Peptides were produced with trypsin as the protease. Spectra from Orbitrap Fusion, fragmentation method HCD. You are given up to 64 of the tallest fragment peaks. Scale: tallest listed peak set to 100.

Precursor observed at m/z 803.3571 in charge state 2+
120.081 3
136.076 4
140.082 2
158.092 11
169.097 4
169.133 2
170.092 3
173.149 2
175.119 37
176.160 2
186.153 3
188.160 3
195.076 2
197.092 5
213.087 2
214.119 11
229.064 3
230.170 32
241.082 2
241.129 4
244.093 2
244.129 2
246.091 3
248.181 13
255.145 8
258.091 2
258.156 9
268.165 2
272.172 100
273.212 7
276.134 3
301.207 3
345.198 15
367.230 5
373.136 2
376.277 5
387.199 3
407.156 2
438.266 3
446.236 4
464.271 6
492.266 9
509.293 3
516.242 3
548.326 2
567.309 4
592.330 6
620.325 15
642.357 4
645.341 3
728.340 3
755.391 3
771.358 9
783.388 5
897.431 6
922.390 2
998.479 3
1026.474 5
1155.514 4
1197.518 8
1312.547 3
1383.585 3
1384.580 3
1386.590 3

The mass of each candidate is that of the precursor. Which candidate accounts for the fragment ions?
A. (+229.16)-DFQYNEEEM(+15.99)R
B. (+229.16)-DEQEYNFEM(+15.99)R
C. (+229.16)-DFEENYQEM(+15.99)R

(A)

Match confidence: very high
What each peak is: y1 (175.119); b1 (345.198); b2 (492.266); b3 (620.325); b4 (783.388); b5 (897.431); b6 (1026.474); b7 (1155.514); y1-NH3 (158.092); y2-CH4SO (258.156); y3-CH4SO (387.199); y4-CH4SO (516.242); y7-CH4SO (922.390); y9-CH4SO (1197.518); a2 (464.271); a3 (592.330); a4 (755.391); a6 (998.479); precursor-CH4SO++ (771.358); int(NEE) (373.136); int(YNE) (407.156); immonium F (120.081); immonium Y (136.076); whole tag (230.170)